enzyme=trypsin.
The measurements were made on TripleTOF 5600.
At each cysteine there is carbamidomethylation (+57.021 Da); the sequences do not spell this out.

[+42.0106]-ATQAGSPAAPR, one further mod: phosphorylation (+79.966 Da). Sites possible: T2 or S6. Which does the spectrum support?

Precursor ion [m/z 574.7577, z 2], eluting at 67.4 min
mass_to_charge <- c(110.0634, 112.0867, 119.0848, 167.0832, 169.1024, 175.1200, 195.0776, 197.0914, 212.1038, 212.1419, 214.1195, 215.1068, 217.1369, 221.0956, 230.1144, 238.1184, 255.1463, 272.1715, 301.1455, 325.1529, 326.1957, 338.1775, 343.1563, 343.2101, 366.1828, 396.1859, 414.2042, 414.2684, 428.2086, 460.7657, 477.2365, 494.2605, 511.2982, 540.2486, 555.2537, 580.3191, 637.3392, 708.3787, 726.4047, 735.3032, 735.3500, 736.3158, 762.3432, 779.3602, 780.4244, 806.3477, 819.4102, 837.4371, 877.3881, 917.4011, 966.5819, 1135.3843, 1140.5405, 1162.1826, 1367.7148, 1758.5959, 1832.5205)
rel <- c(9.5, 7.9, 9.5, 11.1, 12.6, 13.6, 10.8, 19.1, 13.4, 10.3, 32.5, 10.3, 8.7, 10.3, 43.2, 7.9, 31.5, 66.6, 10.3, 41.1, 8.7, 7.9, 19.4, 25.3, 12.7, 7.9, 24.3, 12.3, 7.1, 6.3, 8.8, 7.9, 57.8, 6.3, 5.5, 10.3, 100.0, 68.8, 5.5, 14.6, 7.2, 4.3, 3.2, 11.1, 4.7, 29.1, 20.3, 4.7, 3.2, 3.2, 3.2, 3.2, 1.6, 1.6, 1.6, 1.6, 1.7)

The residue carrying it is S6: [+42.0106]-ATQAGS[+79.9663]PAAPR. The observation of b3 at 343.1563, b4 at 414.2042 and y8 at 806.3477 is consistent with S6 and inconsistent with T2.

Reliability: 99%
Assignments: 175.12 y1, 272.17 y2, 343.21 y3, 511.30 y5, 806.35 y8, 215.11 b2, 343.16 b3, 414.20 b4, 255.15 y2-NH3, 580.32 y6-H3PO4, 637.34 y7-H3PO4, 708.38 y8-H3PO4, 917.40 y9-NH3, 197.09 b2-H2O, 325.15 b3-H2O, 396.19 b4-H2O, 540.25 b6-H3PO4, 779.36 b9-H3PO4, 212.10 int TQ-H2O, 230.11 int TQ, 112.09 immonium R-NH3